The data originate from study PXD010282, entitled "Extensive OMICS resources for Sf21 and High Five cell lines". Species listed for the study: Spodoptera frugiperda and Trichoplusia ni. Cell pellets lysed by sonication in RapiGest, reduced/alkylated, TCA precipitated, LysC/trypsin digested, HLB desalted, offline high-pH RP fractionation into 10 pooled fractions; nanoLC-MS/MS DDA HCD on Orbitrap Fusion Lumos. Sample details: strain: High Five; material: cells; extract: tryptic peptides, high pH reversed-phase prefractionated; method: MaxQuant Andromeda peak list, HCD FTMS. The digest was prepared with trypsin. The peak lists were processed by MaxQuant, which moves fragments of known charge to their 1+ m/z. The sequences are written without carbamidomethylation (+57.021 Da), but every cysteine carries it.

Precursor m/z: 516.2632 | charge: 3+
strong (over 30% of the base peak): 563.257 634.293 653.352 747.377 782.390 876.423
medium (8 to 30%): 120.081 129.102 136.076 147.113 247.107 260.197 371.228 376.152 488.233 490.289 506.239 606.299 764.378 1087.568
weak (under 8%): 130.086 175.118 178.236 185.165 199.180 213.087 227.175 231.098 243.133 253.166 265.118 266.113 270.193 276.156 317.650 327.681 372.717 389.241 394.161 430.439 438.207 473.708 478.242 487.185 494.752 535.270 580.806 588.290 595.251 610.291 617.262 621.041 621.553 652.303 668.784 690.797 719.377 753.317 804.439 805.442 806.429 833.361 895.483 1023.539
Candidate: EGSLHGALEYTEIK (secure, 99%)
Calculated monoisotopic mass: 1545.7675 Da
Precursor mass error: +0.2 ppm
Matched intensity: 77%
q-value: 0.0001
From protein: Succinate-semialdehyde dehydrogenase, mitochondrial (LOC113497954, A0A7E5VZ48)
Position in protein: 484-497
Protein's organism: Trichoplusia ni
Precursor neutral mass: 1545.768 Da
Ions assigned:
- y1-H2O, 129.10
- y1-NH3, 130.09
- imm. Y, 136.08
- y1, 147.11
- TE-H2O internal, 213.09
- TE internal, 231.10
- LE internal, 243.13
- YT-H2O internal, 247.11
- y2, 260.20
- YT internal, 265.12
- b7-H2O++, 317.65
- y3-H2O, 371.23
- EYT-H2O internal, 376.15
- y3, 389.24
- EYT internal, 394.16
- y4, 490.29
- b5-H2O, 506.24
- b6-H2O, 563.26
- y10++, 580.81
- b7-H2O, 634.29
- b7, 652.30
- y5, 653.35
- b8-H2O, 747.38
- y6-H2O, 764.38
- y6, 782.39
- b9-H2O, 876.42
- y7, 895.48
- y9, 1023.54